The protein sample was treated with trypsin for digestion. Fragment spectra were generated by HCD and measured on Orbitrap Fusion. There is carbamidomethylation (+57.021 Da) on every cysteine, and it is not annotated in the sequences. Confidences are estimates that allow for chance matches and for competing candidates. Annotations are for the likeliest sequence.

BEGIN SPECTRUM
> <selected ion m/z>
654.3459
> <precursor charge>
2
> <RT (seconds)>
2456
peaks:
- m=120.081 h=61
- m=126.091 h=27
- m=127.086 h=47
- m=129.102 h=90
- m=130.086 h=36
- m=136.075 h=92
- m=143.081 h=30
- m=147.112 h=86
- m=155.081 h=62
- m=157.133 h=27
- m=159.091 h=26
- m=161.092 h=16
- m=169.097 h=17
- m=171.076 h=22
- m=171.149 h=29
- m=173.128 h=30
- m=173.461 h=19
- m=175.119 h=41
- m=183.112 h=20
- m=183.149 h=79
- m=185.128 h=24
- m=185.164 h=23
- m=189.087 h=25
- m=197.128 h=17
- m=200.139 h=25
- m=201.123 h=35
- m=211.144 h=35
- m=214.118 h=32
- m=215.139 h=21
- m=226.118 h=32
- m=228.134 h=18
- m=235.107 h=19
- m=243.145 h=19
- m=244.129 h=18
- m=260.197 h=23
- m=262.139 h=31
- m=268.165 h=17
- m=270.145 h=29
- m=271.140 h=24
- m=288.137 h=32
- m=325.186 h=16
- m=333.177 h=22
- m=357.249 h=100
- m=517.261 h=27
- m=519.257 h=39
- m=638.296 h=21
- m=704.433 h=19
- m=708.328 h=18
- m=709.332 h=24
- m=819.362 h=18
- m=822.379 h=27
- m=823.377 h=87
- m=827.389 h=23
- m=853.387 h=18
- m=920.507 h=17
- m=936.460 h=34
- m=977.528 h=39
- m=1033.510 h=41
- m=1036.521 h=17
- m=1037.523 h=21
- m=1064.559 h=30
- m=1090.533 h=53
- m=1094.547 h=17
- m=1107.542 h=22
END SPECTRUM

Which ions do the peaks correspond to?
mz,ion
120.08,F immonium
129.10,y1-H2O
130.09,y1-NH3
143.08,b2
147.11,y1
226.12,b3-H2O
244.13,b3
260.20,y2
357.25,y3
704.43,y6
920.51,y8
977.53,y9
1064.56,y10

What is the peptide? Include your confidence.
{"AATSGSESFLPLK": "99%"}

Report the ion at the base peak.
You are looking at y3 at m/z 357.249, which corresponds to the last 3 residues (PLK), charge 1+.

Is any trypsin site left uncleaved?
None were missed.

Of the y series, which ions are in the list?
y1, y2, y3, y6, y8, y9 and y10.